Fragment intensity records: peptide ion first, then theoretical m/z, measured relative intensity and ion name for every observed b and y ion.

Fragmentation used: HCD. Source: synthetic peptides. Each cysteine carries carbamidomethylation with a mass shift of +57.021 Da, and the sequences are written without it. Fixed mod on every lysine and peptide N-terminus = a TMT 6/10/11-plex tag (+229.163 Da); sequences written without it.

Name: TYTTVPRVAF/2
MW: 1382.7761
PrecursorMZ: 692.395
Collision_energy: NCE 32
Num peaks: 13
166.09 8 y1
331.22 35 b1
494.28 19 b2
524.80 47 b7^2
589.35 31 y5
595.33 16 b3
688.41 12 y6
696.38 54 b4
789.46 18 y7
795.45 100 b5
890.51 31 y8
892.50 5 b6
1053.57 45 y9

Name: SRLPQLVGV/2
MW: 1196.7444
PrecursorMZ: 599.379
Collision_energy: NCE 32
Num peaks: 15
118.09 3 y1
175.11 11 y2
274.18 7 y3
342.22 9 b4^2
406.25 20 b5^2
462.80 62 b6^2
473.30 7 b2
512.33 100 b7^2
540.84 40 b8^2
586.39 6 b3
612.37 7 y6
725.46 1 y7
811.50 5 b5
924.58 11 b6
1023.65 5 b7

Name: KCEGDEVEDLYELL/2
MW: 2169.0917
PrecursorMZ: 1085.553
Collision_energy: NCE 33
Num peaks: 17
132.10 1 y1
245.19 3 y2
587.43 2 b1
638.83 7 b7^2
703.36 9 b8^2
760.87 100 b9^2
817.41 50 b10^2
876.50 2 b3
898.94 21 b11^2
963.46 36 b12^2
1020.01 4 b13^2
1048.55 3 b5
1177.59 2 b6
1276.66 1 b7
1405.70 1 b8
1520.73 3 b9
1633.81 1 b10

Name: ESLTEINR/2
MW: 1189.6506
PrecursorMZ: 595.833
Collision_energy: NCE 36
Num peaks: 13
175.12 51 y1
289.16 5 y2
359.21 26 b1
402.25 35 y3
446.24 17 b2
559.33 23 b3
632.34 9 y5
660.38 27 b4
745.42 12 y6
789.42 100 b5
832.45 38 y7
902.50 25 b6
1016.55 24 b7

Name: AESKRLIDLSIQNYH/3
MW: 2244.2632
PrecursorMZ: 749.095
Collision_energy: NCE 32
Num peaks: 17
156.08 100 y1
301.21 3 b1
319.14 16 y2
430.25 3 b2
433.18 5 y3
515.82 3 b5^2
561.24 2 y4
572.37 3 b6^2
628.91 2 b7^2
686.42 35 b8^2
742.96 3 b9^2
786.48 18 b10^2
843.02 11 b11^2
874.44 4 y7
907.05 25 b12^2
964.07 65 b13^2
1045.60 26 b14^2

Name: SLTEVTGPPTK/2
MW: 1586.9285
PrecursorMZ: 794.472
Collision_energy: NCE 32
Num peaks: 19
317.20 34 b1
376.28 31 y1
430.29 34 b2
477.32 4 y2
531.33 29 b3
574.38 23 y3
660.38 90 b4
671.43 100 y4
728.45 85 y5
759.45 67 b5
829.50 81 y6
860.49 48 b6
917.51 52 b7
928.57 32 y7
1014.57 6 b8
1057.61 17 y8
1158.66 23 y9
1212.67 5 b10
1271.74 10 y10

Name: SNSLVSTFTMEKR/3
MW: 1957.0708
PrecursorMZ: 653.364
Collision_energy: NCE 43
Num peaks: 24
175.12 81 y1
266.69 26 y2^2
317.20 21 b1
331.21 5 y3^2
396.73 3 y4^2
431.25 26 b2
447.26 4 y5^2
518.28 100 b3
520.79 3 y6^2
532.38 20 y2
614.83 6 y8^2
631.36 87 b4
664.37 7 y9^2
720.91 4 y10^2
730.43 37 b5
792.46 8 y4
817.46 14 b6
892.49 7 b12^2
893.51 14 y5
918.51 8 b7
1040.58 8 y6
1141.62 7 y7
1228.66 13 y8
1327.72 9 y9

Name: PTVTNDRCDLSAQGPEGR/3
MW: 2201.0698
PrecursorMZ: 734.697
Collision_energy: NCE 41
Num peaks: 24
175.12 31 y1
232.14 60 y2
428.27 16 b2
458.24 10 y4
507.28 11 b7^2
515.26 29 y5
527.34 26 b3
628.39 13 b4
643.32 8 y6
644.81 40 b9^2
673.32 33 y12^2
701.35 6 b10^2
714.35 19 y7
742.43 13 b5
744.87 20 b11^2
780.39 12 b12^2
801.38 37 y8
844.42 15 b13^2
857.46 27 b6
872.93 16 b14^2
914.47 100 y9
938.43 7 y17^2
1029.50 11 y10
1189.53 10 y11

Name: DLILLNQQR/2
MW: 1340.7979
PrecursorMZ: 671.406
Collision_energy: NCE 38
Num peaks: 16
175.12 67 y1
303.18 11 y2
345.20 100 b1
431.24 6 y3
458.28 63 b2
545.28 12 y4
571.37 74 b3
658.36 16 y5
684.45 71 b4
771.45 23 y6
797.53 25 b5
884.53 15 y7
911.58 11 b6
997.62 27 y8
1039.63 4 b7
1167.69 4 b8

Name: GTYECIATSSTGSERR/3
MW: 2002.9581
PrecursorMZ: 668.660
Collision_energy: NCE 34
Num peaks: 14
166.11 100 y2^2
175.12 44 y1
331.22 11 y2
490.74 22 y9^2
526.26 11 y10^2
551.30 22 b3
662.82 22 y12^2
680.35 67 b4
840.38 67 b5
879.43 11 y8
915.43 33 b15^2
953.46 22 b6
980.48 11 y9
1024.50 11 b7

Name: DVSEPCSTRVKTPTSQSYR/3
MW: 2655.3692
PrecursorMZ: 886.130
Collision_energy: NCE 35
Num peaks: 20
175.12 61 y1
338.18 9 y2
345.20 79 b1
425.21 7 y3
444.27 25 b2
531.30 22 b3
631.31 11 b9^2
640.30 6 y5
660.34 70 b4
826.97 5 y12^2
838.41 23 y7
859.47 7 b11^2
870.48 17 y13^2
939.45 8 y8
999.03 100 y15^2
1063.55 6 y16^2
1107.06 25 y17^2
1156.60 44 y18^2
1160.10 6 b17^2
1241.64 37 b18^2